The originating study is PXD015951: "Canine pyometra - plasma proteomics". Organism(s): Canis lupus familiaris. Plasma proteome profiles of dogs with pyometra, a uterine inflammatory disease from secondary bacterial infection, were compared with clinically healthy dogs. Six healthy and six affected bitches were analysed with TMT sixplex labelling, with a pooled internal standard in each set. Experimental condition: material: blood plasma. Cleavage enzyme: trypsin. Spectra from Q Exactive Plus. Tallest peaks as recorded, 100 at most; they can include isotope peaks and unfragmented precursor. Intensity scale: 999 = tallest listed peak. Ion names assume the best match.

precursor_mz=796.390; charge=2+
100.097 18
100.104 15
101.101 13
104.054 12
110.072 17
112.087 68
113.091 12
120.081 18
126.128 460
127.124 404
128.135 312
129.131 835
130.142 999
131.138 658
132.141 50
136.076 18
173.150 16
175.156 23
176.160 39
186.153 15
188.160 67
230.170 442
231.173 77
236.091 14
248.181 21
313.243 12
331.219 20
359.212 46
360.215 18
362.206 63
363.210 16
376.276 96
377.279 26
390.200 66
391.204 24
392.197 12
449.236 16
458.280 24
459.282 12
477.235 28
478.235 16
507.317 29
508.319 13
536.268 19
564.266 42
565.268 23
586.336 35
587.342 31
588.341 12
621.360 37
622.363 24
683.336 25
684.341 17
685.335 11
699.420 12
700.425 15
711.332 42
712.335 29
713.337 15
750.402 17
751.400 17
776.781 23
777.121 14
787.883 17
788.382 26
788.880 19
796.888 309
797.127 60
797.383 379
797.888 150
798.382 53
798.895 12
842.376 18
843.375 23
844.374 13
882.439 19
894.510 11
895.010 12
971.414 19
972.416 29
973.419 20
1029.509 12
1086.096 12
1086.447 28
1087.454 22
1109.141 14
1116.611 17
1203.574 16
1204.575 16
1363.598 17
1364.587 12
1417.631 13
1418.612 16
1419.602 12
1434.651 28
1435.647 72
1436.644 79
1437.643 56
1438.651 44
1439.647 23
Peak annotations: Imm-M (104.054); Imm-F (120.081); tag reporter (126.128); tag reporter (127.124); tag reporter (128.135); tag reporter (129.131); tag reporter (130.142); tag reporter (131.138); tag reporter M+1 (132.141); whole tag (230.170); whole tag M+1 (231.173); a1 (362.206); a1 M+1 (363.210); y1 (376.276); y1 M+1 (377.279); b1 (390.200); b1 M+1 (391.204); a2 (449.236); b2 (477.235); b2 M+1 (478.235); y2 (507.317); y2 M+1 (508.319); a3 (536.268); b3 (564.266); b3 M+1 (565.268); y3 (621.360); y3 M+1 (622.363); a4 (683.336); a4 M+1 (684.341); b4 (711.332); b4 M+1 (712.335); b4 M+2 (713.337); y4 (750.402); p-NH3²⁺ (787.883); p-NH3²⁺ M+1 (788.382); p-NH3²⁺ M+2 (788.880); b5 (842.376); b6 (971.414)
Suggested sequence: (tmt)-C(cam)SSFMENMK(tmt) (99%)
Molecular formula: C61[13C]8H112N14[15N]2O20S3
Calculated mass: 1590.7610 Da
Cleavages seen: 8 of 8